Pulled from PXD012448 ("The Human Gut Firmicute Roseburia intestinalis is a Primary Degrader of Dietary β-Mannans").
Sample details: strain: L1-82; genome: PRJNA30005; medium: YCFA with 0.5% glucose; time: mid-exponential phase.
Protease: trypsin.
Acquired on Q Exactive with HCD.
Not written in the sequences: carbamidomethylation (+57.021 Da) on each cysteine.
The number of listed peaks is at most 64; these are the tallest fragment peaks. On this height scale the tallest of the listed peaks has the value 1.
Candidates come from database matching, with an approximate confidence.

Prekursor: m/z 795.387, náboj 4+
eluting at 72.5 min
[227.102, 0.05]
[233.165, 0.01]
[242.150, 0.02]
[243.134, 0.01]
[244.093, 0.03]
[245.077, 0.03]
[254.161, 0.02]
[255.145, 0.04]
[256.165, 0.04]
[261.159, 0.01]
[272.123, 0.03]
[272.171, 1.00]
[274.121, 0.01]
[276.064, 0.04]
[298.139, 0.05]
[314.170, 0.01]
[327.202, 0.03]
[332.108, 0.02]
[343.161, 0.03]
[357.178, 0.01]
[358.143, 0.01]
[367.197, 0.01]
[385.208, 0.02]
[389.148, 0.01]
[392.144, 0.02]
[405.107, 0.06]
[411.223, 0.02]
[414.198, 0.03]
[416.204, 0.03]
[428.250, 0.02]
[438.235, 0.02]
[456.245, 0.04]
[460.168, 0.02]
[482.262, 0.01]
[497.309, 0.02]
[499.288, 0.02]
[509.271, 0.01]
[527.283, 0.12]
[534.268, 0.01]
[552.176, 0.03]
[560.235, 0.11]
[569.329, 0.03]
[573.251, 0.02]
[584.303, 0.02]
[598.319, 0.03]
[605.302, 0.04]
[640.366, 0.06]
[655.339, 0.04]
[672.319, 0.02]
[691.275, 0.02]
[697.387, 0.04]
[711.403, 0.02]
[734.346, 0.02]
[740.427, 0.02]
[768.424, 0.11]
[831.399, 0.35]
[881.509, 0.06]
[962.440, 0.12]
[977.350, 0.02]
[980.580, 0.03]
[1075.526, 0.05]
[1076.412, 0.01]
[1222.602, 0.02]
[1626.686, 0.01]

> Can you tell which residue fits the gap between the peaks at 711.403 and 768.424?
It works out to 57.021, which fits glycine (G) (residue mass 57.021).

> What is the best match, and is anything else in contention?
LAAAEAIAGLVSEDQLCDEFIMPEAFDPR
P(correct): 99%

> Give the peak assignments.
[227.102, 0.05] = int(PE)
[233.165, 0.01] = int(FI-CO)
[242.150, 0.02] = int(QL)
[243.134, 0.01] = ?
[244.093, 0.03] = int(DQ)
[245.077, 0.03] = int(ED)
[254.161, 0.02] = y2-H2O
[255.145, 0.04] = y2-NH3
[256.165, 0.04] = b3
[261.159, 0.01] = int(FI)
[272.123, 0.03] = int(AAE)
[272.171, 1.00] = y2
[274.121, 0.01] = int(LC)
[276.064, 0.04] = int(CD)
[298.139, 0.05] = int(PEA)
[314.170, 0.01] = int(EAI)
[327.202, 0.03] = b4
[332.108, 0.02] = int(SED)
[343.161, 0.03] = int(AAAE)
[357.178, 0.01] = int(DQL)
[358.143, 0.01] = int(MPE)
[367.197, 0.01] = ?
[385.208, 0.02] = int(AEAI)
[389.148, 0.01] = int(LCD)
[392.144, 0.02] = int(DEF)
[405.107, 0.06] = int(CDE)
[411.223, 0.02] = ?
[414.198, 0.03] = ?
[416.204, 0.03] = y7^2+
[428.250, 0.02] = a5
[438.235, 0.02] = b5-H2O
[456.245, 0.04] = b5
[460.168, 0.02] = int(SEDQ)
[482.262, 0.01] = ?
[497.309, 0.02] = ?
[499.288, 0.02] = a6
[509.271, 0.01] = b6-H2O
[527.283, 0.12] = b6
[534.268, 0.01] = y4
[552.176, 0.03] = int(CDEF)
[560.235, 0.11] = int(PEAFD)
[569.329, 0.03] = ?
[573.251, 0.02] = ?
[584.303, 0.02] = ?
[598.319, 0.03] = ?
[605.302, 0.04] = y5
[640.366, 0.06] = b7
[655.339, 0.04] = ?
[672.319, 0.02] = ?
[691.275, 0.02] = ?
[697.387, 0.04] = ?
[711.403, 0.02] = b8
[734.346, 0.02] = y6
[740.427, 0.02] = a9
[768.424, 0.11] = b9
[831.399, 0.35] = y7
[881.509, 0.06] = b10
[962.440, 0.12] = y8
[977.350, 0.02] = ?
[980.580, 0.03] = b11
[1075.526, 0.05] = y9
[1076.412, 0.01] = ?
[1222.602, 0.02] = y10
[1626.686, 0.01] = y13

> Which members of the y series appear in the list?
y2, y4, y5, y6, y7, y8, y9, y10 and y13.

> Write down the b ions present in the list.
b3, b4, b5, b6, b7, b8, b9, b10 and b11.